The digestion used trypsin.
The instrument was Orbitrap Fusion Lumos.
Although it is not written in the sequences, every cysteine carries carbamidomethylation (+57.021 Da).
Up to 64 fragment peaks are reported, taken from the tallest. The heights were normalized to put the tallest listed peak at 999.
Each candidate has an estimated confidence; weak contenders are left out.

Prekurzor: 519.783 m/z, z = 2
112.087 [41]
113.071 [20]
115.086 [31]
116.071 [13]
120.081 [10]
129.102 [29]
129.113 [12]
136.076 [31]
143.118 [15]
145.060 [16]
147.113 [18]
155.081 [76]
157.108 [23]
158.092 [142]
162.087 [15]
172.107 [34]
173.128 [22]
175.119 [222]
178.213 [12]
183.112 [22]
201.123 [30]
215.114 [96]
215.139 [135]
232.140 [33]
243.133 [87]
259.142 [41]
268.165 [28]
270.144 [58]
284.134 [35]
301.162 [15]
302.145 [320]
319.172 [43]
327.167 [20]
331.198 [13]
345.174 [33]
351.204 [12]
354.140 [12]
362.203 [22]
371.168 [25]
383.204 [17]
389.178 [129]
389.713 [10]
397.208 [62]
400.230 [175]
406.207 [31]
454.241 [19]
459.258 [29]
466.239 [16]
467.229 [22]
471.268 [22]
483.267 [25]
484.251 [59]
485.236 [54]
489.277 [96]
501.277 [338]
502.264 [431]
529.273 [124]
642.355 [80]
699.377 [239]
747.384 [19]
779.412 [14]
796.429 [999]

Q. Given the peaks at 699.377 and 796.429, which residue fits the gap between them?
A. Delta = 97.052; match: proline (P) (residue mass 97.053).

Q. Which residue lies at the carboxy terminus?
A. R, arginine.

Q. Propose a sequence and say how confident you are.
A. IEPGIEPQR 0.99

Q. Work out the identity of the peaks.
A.
  175.119 y1 +R
  400.230 y3 +PQ
  529.273 y4 +E
  642.355 y5 +I
  699.377 y6 +G
  796.429 y7 +P
  243.133 b2 +IE
  397.208 b4 +PG
  157.108 y1-H2O
  158.092 y1-NH3
  383.204 y3-NH3
  389.713 y7-H2O++
  215.139 a2
  155.081 int. PG
  268.165 int. PGI
  112.087 immonium R-NH3
  129.113 immonium R

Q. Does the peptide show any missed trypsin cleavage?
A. None present.

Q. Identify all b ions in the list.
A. b2 and b4.